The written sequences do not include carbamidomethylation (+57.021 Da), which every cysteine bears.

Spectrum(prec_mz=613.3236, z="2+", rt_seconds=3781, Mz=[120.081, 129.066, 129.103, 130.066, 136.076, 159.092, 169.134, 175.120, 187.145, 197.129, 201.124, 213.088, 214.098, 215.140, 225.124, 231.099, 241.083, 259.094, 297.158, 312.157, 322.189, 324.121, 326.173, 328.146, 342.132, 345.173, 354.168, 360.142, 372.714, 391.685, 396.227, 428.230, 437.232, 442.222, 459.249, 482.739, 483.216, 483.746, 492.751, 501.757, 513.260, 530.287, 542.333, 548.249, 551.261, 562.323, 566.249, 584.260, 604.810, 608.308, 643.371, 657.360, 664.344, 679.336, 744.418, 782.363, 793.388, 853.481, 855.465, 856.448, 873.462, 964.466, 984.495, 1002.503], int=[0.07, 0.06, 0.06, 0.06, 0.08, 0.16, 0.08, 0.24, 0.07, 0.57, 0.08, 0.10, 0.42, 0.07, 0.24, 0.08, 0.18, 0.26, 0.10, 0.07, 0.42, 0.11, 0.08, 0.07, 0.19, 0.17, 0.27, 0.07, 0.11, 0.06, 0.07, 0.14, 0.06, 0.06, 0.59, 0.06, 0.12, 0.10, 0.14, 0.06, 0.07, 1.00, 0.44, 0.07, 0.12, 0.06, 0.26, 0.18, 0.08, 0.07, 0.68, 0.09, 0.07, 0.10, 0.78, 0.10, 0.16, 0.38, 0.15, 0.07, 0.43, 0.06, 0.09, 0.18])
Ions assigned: y5 at 542.33, y6 at 657.36, y8 at 853.48, y1-H2O at 129.10, a2 at 345.17, a3 at 442.22, parent-NH3²⁺ at 604.81, Imm-W at 159.09
Likeliest peptide: WWPVDPAQVK, 90%
Mods: none
Elemental formula: C60H84N14O14
Calculated monoisotopic mass: 1224.6291 Da
Intensity explained: 12%
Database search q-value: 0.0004
Protein: Neural cell adhesion molecule L1 (L1CAM, A0A6J2EEB5)
Position in protein: 833-842
Precursor neutral mass: 1224.633 Da
Order not fixed by the main ion series: P3-V4, P6-K10

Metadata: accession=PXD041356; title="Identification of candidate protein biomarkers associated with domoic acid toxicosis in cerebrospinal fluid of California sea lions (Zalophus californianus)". The sample is from Zalophus californianus. Proteomics of cerebrospinal fluid from stranded California sea lions to find candidate biomarkers of domoic acid toxicosis. Animals were grouped as acute toxicosis (n=8), chronic toxicosis (n=19) or no toxicosis (n=13), with 40 post-mortem CSF samples analysed label-free. The sample: material: cerebrospinal fluid; setting: stranded animals in rehabilitation, collected post-mortem. Digested with trypsin. Acquisition instrument: Orbitrap Fusion Lumos.